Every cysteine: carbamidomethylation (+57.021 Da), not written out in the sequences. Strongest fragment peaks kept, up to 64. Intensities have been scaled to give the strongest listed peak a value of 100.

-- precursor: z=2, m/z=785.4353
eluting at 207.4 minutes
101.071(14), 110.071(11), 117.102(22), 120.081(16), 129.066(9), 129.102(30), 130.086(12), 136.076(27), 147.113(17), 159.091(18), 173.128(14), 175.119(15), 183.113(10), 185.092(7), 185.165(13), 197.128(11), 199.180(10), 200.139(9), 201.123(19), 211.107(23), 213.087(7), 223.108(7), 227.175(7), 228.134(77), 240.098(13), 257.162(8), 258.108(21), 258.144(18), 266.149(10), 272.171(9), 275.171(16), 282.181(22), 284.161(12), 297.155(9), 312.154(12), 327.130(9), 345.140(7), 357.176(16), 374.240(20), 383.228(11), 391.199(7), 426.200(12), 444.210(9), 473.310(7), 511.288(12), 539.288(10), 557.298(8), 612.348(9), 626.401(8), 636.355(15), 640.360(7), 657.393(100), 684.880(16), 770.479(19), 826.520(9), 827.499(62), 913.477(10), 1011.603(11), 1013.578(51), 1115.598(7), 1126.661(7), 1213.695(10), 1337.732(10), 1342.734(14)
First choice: VQESLWGLPSVVQK
Posterior probability: 0.99
Other candidates: -
Modifications: none | Chemical formula: C72H116N18O21 | Calculated monoisotopic mass: 1568.8562 Da | Mass error: -0.1 ppm | Share of listed intensity explained: 70% | Taxon: Homo sapiens | Observed mass: 1568.856 Da | Order not shown by the fragments: V1-Q2, P9-S10
Peaks accounted for: 101.071 imm. Q, 129.102 y1-H2O+, 130.086 y1-NH3+, 147.113 y1+, 159.091 imm. W, 173.128 int SL-CO, 183.113 int SL-H2O, 185.092 int PS, 200.139 a2+, 201.123 int SL, 211.107 b2-NH3+, 228.134 b2+, 240.098 int QE-H2O, 257.162 y2-H2O+, 258.108 int QE, 258.144 y2-NH3+, 266.149 int PSV-H2O, 275.171 y2+, 284.161 int PSV, 327.130 int QES-H2O, 345.140 int QES, 357.176 b3+, 374.240 y3+, 383.228 int PSVV, 426.200 b4-H2O+, 444.210 b4+, 473.310 y4+, 511.288 int PSVVQ, 557.298 b5+, 640.360 y6-NH3+, 657.393 y6+, 770.479 y7+, 827.499 y8+, 913.477 b8+, 1013.578 y9+, 1126.661 y10+, 1213.695 y11+, 1342.734 y12+

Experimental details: The specimen is from Homo sapiens. Recorded for this sample: material: ejaculated spermatozoa. Enzyme used for proteolysis: trypsin. Fragmentation by HCD.